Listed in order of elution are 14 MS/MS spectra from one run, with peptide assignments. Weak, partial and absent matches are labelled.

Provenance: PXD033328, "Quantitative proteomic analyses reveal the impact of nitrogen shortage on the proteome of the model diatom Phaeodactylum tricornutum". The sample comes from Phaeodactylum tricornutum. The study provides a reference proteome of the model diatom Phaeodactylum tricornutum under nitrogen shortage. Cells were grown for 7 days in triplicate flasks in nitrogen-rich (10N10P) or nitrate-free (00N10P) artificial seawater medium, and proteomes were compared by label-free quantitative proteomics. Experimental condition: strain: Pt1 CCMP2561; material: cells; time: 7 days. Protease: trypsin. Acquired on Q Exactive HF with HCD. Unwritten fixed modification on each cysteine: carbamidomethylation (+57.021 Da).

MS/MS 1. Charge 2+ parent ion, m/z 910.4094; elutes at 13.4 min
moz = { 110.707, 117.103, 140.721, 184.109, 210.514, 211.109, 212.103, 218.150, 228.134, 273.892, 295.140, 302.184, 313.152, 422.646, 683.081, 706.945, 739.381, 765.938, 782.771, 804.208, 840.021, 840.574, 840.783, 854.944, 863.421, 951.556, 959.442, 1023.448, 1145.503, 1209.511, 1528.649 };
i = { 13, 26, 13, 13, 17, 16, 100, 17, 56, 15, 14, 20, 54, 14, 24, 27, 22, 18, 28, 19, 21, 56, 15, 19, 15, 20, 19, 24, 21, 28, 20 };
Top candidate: VQPNTAGENSDNEM(ox)VAK (90%)
Formula: C72H118N22O31S
Mass error: -0.6 ppm
From protein: BSD domain-containing protein (PHATRDRAFT_46484, B7G1E0)
Protein positions: 342-358
Residues whose order the peaks leave open: V1-Q2, P3-A6, G7-E8, N9-V15, A16-K17
Fragment assignments: 218.150 = y2 +AK, 1023.448 = y9, 1209.511 = y11 +GE, 228.134 = b2 +VQ, 959.442 = y9-CH4SO, 1145.503 = y11-CH4SO, 211.109 = b2-NH3

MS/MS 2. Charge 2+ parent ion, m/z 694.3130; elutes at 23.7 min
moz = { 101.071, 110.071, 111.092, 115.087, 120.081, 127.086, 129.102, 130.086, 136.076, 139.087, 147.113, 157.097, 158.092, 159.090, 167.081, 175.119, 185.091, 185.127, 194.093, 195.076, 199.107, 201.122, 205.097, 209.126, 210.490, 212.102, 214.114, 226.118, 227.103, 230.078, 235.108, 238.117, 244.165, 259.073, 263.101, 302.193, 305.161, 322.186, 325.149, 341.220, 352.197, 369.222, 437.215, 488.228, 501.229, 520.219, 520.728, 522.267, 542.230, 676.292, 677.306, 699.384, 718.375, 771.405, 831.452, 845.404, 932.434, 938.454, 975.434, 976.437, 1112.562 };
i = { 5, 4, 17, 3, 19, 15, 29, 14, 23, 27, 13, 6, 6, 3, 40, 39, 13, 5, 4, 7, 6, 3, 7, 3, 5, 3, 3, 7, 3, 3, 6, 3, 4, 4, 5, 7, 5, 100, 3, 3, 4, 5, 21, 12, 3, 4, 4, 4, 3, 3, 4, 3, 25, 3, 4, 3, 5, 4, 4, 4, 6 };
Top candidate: none found

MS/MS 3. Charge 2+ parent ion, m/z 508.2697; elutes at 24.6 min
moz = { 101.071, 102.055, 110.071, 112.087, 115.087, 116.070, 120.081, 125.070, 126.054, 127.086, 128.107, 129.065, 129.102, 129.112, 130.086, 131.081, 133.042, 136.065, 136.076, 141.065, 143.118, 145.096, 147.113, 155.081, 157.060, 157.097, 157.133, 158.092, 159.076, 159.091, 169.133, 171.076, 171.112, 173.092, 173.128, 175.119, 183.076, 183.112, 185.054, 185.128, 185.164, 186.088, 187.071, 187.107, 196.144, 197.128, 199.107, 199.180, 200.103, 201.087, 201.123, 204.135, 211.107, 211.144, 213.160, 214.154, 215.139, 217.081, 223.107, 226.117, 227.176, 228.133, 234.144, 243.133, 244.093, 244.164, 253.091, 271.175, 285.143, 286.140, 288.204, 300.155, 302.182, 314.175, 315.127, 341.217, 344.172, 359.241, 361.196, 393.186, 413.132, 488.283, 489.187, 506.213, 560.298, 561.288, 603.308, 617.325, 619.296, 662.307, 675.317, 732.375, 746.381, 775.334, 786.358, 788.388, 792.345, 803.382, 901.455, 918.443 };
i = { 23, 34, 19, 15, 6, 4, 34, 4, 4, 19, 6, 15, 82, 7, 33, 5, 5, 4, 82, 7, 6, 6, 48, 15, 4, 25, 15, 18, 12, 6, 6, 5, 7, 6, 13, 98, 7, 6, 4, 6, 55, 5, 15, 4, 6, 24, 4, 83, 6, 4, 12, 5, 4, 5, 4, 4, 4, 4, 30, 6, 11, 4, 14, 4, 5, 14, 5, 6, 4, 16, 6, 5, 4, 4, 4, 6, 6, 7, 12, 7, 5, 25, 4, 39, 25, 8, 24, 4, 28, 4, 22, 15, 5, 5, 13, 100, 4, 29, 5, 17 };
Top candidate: LVQDAQWR (65%)
Fragment assignments: 175.119 = y1 +R, 361.196 = y2 +W, 560.298 = y4 +AQ, 675.317 = y5 +D, 803.382 = y6 +Q, 213.160 = b2 +LV, 341.217 = b3 +Q, 158.092 = y1-NH3, 344.172 = y2-NH3, 786.358 = y6-NH3, 393.186 = y6-H2O++, 185.164 = a2, 101.071 = Q immonium, 112.087 = R-NH3 immonium, 129.112 = R immonium, 159.091 = W immonium
Further peaks fit a co-eluting peptide: LIGQDEAIR/2 at m/z 507.78, with 227.176 = b2, 288.204 = y2, 359.241 = y3, 488.283 = y4, 603.308 = y5, 788.388 = y7

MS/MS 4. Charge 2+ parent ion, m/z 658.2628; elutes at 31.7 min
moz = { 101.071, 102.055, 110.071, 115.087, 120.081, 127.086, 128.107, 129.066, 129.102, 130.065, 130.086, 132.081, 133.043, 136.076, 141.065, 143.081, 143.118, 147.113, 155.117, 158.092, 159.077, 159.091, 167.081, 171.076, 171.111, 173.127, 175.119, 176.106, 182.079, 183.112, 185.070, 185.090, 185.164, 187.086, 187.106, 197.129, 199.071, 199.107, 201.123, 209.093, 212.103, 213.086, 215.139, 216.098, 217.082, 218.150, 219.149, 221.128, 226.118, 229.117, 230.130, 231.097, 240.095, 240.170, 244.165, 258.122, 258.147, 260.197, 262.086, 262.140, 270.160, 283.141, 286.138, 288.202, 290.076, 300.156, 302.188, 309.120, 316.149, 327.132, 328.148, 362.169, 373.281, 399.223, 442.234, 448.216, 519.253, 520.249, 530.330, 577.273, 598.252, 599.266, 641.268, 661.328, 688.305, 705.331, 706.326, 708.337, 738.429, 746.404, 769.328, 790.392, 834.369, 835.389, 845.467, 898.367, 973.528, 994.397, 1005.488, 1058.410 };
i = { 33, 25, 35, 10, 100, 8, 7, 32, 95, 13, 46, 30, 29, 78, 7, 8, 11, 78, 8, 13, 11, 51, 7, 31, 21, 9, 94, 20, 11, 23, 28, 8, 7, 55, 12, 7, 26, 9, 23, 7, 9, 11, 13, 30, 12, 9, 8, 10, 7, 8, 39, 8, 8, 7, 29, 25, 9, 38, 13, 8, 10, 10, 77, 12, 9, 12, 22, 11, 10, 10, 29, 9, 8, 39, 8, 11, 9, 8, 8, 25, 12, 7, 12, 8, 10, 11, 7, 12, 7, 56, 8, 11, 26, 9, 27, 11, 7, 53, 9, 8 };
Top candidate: AWCEQGFM(ox)DR (75%)
Fragment assignments: 175.119 = y1 +R, 641.268 = y5, 769.328 = y6 +Q, 898.367 = y7 +E, 1058.410 = y8 +C, 258.122 = b2 +AW, 158.092 = y1-NH3, 520.249 = y4-CH4SO, 577.273 = y5-CH4SO, 705.331 = y6-CH4SO, 834.369 = y7-CH4SO, 994.397 = y8-CH4SO, 230.130 = a2, 101.071 = Q immonium, 102.055 = E immonium, 120.081 = F immonium, 133.043 = C(cam) immonium, 159.091 = W immonium

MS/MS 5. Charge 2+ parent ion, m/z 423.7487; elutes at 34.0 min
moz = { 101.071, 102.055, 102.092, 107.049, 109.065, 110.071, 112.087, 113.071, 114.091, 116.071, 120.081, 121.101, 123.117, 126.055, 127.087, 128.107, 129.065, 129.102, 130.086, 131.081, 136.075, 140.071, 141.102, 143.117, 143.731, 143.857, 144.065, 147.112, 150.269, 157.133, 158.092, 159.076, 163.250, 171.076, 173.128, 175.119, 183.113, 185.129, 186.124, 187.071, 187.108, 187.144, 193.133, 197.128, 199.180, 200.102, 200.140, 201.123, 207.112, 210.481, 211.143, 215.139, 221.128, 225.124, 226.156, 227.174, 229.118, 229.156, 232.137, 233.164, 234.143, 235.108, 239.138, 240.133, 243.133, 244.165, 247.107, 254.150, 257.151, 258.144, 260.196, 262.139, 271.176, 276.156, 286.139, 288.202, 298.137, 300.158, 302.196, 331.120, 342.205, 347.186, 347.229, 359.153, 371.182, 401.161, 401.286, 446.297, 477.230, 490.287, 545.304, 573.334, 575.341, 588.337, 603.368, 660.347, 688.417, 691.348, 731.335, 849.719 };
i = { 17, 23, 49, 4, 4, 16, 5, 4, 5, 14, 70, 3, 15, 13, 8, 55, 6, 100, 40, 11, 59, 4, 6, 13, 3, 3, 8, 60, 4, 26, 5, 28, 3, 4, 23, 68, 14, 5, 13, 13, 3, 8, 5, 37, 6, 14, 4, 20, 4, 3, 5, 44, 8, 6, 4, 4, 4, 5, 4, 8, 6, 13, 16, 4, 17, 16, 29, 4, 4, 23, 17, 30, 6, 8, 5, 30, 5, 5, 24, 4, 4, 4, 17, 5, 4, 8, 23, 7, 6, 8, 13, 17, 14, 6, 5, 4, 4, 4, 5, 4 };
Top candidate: ASLEVSLK (95%)
Formula: C37H67N9O13
Mass error: -3.5 ppm
From protein: NADP-dependent oxidoreductase domain-containing protein (PHATRDRAFT_42736, B7FPC8)
Protein positions: 167-174
Residues whose order the peaks leave open: A1-S2
Fragment assignments: 147.112 = y1 +K, 260.196 = y2 +L, 347.229 = y3 +S, 446.297 = y4 +V, 575.341 = y5 +E, 688.417 = y6 +L, 159.076 = b2 +AS, 129.102 = y1-H2O, 130.086 = y1-NH3, 215.139 = y4-NH3++, 254.150 = b3-H2O, 131.081 = a2, 244.165 = a3, 102.055 = E immonium

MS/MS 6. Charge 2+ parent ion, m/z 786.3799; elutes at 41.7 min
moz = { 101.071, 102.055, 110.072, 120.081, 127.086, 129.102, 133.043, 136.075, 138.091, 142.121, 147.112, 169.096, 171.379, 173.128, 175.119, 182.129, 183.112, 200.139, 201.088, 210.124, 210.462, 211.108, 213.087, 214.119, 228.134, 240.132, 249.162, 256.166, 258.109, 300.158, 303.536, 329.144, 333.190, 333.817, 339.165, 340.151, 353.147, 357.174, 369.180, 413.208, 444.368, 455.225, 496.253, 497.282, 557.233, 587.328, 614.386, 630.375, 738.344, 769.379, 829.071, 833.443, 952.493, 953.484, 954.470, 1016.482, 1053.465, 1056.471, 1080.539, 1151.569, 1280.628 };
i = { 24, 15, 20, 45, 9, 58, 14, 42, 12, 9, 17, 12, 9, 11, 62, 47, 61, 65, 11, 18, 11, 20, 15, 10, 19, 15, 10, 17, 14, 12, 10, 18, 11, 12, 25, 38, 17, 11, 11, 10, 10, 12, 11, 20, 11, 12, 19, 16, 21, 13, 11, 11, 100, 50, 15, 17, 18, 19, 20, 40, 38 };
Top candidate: QVEAGAPM(ox)YLYTGR (75%)
Fragment assignments: 175.119 = y1 +R, 333.190 = y3 +TG, 496.253 = y4 +Y, 1016.482 = y8, 228.134 = b2 +QV, 357.174 = b3 +E, 952.493 = y8-CH4SO, 1080.539 = y10-CH4SO, 1280.628 = y12-CH4SO, 210.124 = b2-H2O, 211.108 = b2-NH3, 339.165 = b3-H2O, 340.151 = b3-NH3, 101.071 = a1, 200.139 = a2, 258.109 = internal-EAG, 329.144 = internal-EAGA, 102.055 = E immonium, 136.075 = Y immonium

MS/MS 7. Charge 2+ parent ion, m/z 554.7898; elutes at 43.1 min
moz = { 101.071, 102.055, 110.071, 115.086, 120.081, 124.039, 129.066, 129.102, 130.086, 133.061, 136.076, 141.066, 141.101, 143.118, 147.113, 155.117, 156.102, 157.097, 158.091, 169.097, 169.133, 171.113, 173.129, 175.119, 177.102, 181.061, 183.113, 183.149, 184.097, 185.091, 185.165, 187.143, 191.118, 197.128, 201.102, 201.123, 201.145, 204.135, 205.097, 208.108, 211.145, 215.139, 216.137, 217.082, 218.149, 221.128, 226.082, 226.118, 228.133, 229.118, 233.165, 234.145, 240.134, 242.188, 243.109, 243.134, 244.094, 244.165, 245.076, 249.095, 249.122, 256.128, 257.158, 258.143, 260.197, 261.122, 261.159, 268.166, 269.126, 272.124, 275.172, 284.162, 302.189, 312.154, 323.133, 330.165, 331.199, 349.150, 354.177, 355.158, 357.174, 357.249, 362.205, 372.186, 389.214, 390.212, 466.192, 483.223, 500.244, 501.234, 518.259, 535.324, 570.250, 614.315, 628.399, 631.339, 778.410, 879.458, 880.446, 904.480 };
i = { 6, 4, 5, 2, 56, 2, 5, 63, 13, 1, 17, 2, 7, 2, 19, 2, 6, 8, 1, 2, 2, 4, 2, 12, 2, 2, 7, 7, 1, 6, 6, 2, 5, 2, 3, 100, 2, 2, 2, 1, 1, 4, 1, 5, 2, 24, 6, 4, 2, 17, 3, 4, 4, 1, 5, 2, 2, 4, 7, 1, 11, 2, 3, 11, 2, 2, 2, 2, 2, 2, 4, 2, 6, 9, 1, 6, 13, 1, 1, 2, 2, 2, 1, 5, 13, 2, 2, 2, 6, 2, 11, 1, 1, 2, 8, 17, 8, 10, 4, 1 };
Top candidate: DITFIENQK isolated at M+1 (90%)
Formula: C49H78N12O17
Residues whose order the peaks leave open: D1-I2
Fragment assignments: 147.113 = y1 +K, 275.172 = y2 +Q, 389.214 = y3 +N, 518.259 = y4 +E, 631.339 = y5 +I, 778.410 = y6 +F, 879.458 = y7 +T, 229.118 = b2 +DI, 330.165 = b3 +T, 129.102 = y1-H2O, 130.086 = y1-NH3, 258.143 = y2-NH3, 372.186 = y3-NH3, 500.244 = y4-H2O, 501.234 = y4-NH3, 614.315 = y5-NH3, 312.154 = b3-H2O, 201.123 = a2, 187.143 = internal-IT-CO, 197.128 = internal-IT-H2O, 215.139 = internal-IT, 221.128 = internal-TF-CO, 226.082 = internal-EN-H2O, 233.165 = internal-FI-CO, 243.109 = internal-NQ, 243.134 = internal-IE, 244.094 = internal-EN, 249.122 = internal-TF, 261.159 = internal-FI, 357.174 = internal-IEN, 362.205 = internal-ITF, 101.071 = Q immonium, 102.055 = E immonium, 120.081 = F immonium

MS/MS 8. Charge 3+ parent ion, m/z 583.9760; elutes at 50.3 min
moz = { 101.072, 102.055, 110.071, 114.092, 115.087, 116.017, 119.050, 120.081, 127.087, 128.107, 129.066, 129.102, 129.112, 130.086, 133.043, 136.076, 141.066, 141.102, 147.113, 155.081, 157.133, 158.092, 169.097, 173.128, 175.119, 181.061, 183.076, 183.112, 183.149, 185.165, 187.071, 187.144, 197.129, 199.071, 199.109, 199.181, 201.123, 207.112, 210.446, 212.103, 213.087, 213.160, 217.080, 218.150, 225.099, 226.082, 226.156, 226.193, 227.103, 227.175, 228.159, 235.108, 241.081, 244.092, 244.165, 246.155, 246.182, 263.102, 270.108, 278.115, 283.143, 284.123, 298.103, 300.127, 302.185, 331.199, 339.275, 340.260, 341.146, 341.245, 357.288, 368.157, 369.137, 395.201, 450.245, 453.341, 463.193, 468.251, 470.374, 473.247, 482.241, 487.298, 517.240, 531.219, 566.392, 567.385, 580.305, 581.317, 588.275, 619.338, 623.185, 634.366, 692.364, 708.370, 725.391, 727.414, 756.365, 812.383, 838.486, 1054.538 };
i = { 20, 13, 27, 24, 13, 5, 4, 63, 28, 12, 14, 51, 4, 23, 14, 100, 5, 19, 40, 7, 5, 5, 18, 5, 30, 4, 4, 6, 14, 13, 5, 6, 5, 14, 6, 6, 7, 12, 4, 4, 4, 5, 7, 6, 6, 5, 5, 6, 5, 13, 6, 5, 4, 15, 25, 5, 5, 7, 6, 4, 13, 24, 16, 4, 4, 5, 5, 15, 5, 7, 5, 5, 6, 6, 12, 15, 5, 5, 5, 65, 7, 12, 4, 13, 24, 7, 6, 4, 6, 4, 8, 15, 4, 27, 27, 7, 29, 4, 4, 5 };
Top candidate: not identified

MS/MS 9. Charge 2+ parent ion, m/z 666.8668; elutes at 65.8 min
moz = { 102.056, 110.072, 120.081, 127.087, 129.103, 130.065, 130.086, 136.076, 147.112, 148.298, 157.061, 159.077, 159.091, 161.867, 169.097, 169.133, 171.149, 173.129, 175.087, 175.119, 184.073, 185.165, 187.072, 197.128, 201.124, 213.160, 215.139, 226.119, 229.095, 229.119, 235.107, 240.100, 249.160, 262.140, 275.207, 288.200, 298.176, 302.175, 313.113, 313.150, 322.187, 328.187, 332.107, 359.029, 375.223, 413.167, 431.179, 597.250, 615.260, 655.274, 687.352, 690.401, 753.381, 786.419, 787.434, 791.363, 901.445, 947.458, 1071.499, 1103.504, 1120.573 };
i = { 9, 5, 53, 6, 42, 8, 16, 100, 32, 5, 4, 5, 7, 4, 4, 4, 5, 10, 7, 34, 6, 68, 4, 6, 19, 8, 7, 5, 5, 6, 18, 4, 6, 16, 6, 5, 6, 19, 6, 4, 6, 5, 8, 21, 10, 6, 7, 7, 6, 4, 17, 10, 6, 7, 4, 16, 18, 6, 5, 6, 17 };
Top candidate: LVDDTVTTILDK (85%)
Formula: C58H101N13O22
Mass error: +0.5 ppm
From protein: Uncharacterized protein (PHATRDRAFT_42440, B7FRA7)
Protein positions: 181-192
Residues whose order the peaks leave open: L1-V2, D4-V6, T7-I9
Fragment assignments: 147.112 = y1 +K, 262.140 = y2 +D, 375.223 = y3 +L, 690.401 = y6 +TTI, 1120.573 = y10, 213.160 = b2 +LV, 328.187 = b3 +D, 129.103 = y1-H2O, 130.086 = y1-NH3, 185.165 = a2, 332.107 = internal-DDT, 431.179 = internal-VDDT

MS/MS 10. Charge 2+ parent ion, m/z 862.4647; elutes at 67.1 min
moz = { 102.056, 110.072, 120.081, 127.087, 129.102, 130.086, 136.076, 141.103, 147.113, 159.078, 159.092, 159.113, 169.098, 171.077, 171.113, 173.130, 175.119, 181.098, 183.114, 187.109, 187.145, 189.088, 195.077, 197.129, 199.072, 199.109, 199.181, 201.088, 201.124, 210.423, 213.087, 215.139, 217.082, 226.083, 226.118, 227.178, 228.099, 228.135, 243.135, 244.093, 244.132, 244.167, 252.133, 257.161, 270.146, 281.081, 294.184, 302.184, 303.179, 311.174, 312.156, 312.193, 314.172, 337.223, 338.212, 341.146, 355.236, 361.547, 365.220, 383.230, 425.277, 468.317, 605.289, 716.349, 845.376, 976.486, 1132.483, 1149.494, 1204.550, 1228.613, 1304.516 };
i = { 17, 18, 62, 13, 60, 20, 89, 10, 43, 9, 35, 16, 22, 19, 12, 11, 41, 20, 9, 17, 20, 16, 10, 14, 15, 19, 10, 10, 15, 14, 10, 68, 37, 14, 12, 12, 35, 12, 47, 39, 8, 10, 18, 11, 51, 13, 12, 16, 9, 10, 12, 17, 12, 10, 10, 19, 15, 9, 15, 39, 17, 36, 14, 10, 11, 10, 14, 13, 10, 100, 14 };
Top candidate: APTLLPGVLQENESQK (90%)
Formula: C75H126N20O26
Mass error: -0.2 ppm
From protein: Transmembrane protein (PTTT1_LOCUS18944, A0A8J9SUI1)
Protein positions: 131-146
Residues whose order the peaks leave open: A1-P2, P6-E11, N12-Q15
Fragment assignments: 147.113 = y1 +K, 605.289 = y5, 1228.613 = y11, 169.098 = b2 +AP, 270.146 = b3 +T, 383.230 = b4 +L, 129.102 = y1-H2O, 130.086 = y1-NH3, 257.161 = y2-H2O, 845.376 = y7-NH3, 252.133 = b3-H2O, 365.220 = b4-H2O, 141.103 = a2, 355.236 = a4, 294.184 = internal-PTL-H2O, 312.193 = internal-PTL, 425.277 = internal-PTLL, 102.056 = E immonium

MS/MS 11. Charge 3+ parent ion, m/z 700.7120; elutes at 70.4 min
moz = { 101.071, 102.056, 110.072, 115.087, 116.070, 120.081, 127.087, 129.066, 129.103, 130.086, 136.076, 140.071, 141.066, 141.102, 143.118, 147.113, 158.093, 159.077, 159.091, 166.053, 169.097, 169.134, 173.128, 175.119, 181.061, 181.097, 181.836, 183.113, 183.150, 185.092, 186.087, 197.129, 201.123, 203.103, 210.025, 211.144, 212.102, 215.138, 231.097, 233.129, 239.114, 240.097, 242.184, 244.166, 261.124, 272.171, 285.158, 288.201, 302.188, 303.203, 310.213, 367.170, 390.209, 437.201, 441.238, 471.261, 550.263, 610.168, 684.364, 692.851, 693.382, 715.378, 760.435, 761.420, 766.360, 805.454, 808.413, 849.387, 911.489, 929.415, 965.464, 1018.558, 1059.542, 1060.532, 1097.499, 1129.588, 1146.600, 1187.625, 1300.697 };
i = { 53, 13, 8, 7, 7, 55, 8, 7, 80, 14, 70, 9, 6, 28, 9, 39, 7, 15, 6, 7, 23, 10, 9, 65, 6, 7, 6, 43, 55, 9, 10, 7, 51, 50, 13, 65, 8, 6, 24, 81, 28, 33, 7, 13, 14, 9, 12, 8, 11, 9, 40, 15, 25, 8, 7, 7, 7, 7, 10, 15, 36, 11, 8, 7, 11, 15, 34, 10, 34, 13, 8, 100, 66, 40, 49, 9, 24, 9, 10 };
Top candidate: TEPYPLVLKPIESAGSDGVK (90%)
Formula: C95H154N22O31
Mass error: -0.4 ppm
From protein: ATP-grasp domain-containing protein (PHATRDRAFT_37283, B7G2N1)
Protein positions: 249-268
Residues whose order the peaks leave open: T1-E2, P3-Y4, P5-V7, P10-I11, E12-D17, G18-V19
Fragment assignments: 147.113 = y1 +K, 303.203 = y3 +GV, 849.387 = y9, 1059.542 = y11 +PI, 1187.625 = y12 +K, 1300.697 = y13 +L, 805.454 = y16++ +PLV, 231.097 = b2 +TE, 129.103 = y1-H2O, 130.086 = y1-NH3, 761.420 = b14-NH3++, 203.103 = a2, 102.056 = E immonium, 136.076 = Y immonium

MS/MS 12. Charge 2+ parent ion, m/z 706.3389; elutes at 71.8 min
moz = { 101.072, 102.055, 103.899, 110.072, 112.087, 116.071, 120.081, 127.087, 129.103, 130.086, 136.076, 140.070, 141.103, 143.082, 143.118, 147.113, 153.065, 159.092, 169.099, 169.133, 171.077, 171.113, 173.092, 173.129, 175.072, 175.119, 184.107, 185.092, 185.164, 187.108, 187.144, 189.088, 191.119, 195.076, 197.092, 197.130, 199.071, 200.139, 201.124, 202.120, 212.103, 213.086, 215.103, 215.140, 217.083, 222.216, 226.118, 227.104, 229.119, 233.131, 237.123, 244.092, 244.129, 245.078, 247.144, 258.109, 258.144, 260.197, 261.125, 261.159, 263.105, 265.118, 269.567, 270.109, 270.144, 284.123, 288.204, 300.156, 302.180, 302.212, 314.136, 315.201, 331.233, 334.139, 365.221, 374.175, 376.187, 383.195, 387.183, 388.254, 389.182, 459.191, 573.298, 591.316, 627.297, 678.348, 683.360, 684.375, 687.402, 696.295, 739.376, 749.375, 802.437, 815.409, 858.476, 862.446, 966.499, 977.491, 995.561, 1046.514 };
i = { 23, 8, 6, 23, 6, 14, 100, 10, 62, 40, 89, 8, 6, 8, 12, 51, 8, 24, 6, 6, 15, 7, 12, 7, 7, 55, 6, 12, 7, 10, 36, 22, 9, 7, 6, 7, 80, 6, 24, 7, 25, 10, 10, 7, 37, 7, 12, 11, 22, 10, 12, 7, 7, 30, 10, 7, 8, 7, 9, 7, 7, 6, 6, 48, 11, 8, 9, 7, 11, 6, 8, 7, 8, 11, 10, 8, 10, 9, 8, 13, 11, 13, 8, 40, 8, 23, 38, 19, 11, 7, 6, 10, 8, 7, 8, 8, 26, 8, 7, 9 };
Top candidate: DTAFDLASPEFAK (95%)
Formula: C64H94N14O22
Mass error: -2.5 ppm
From protein: PPM-type phosphatase domain-containing protein (PHATRDRAFT_31973, B7FPV2)
Protein positions: 127-139
Residues whose order the peaks leave open: D1-T2, A3-F4, D5-L6, P9-E10, F11-A12
Fragment assignments: 147.113 = y1 +K, 365.221 = y3 +FA, 591.316 = y5 +PE, 678.348 = y6 +S, 749.375 = y7 +A, 977.491 = y9 +DL, 217.083 = b2 +DT, 129.103 = y1-H2O, 130.086 = y1-NH3, 200.139 = y2-H2O, 201.124 = y2-NH3, 573.298 = y5-H2O, 199.071 = b2-H2O, 270.109 = b3-H2O, 189.088 = a2, 300.156 = internal-DLA, 314.136 = internal-SPE, 334.139 = internal-AFD, 374.175 = internal-PEF, 376.187 = internal-FDL, 102.055 = E immonium, 120.081 = F immonium

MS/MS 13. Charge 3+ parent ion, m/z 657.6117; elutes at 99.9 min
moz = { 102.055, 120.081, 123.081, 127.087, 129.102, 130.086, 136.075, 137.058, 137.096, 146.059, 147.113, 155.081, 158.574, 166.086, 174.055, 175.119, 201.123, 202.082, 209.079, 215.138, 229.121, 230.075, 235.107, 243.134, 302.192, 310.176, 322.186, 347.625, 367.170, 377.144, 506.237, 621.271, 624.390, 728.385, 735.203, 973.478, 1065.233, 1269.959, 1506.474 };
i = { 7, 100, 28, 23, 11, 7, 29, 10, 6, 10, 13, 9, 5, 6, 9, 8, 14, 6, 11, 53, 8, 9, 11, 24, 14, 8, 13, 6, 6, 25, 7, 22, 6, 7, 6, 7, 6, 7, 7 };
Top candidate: not identified

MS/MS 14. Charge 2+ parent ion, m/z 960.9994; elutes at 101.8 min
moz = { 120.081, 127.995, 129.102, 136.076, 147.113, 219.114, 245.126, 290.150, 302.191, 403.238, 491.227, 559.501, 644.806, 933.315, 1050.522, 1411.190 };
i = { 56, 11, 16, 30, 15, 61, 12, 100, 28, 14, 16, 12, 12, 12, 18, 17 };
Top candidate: AFAILQDIGLAGGDETTTK (60%)
Fragment assignments: 147.113 = y1 +K, 219.114 = b2 +AF, 290.150 = b3 +A, 403.238 = b4 +I, 129.102 = y1-H2O, 120.081 = F immonium